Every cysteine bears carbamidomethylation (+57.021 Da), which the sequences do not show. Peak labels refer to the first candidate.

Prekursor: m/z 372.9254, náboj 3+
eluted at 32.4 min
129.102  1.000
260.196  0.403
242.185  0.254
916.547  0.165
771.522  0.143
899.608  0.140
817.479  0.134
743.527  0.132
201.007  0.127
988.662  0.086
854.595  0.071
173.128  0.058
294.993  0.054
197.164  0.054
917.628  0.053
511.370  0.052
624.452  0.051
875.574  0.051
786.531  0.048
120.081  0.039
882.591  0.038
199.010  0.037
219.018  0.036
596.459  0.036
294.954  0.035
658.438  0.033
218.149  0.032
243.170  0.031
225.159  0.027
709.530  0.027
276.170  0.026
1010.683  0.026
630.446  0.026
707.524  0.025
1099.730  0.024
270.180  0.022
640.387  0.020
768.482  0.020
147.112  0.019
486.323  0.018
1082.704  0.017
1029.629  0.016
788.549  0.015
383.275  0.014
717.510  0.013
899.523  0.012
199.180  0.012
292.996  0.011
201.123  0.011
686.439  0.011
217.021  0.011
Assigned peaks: 147.112 -> y1; 260.196 -> y2; 875.574 -> y7; 988.662 -> y8; 242.185 -> b2; 786.531 -> b6; 129.102 -> y1-18; 243.170 -> y2-17; 486.323 -> y8-17^2; 225.159 -> b2-17; 120.081 -> Imm-F
Peptide call: KLLKFRAIK (prob. 0.65) or KFLIKRLAK (prob. 0.30)
The evidence is split between these peptides.

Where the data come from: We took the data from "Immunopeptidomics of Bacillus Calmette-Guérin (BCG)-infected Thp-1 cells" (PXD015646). Sample details: organism: Homo sapiens infected with Mycobacterium bovis BCG; strain: THP-1; material: macrophage-like cells (PMA-differentiated); treatment: infection with BCG-GFP; extract: HLA class I-bound peptides (W6/32 immunoprecipitation); fraction: pooled odd HPLC fractions. Take into account that no protease digestion was applied to these peptides. Analysis was carried out on Orbitrap Fusion Lumos.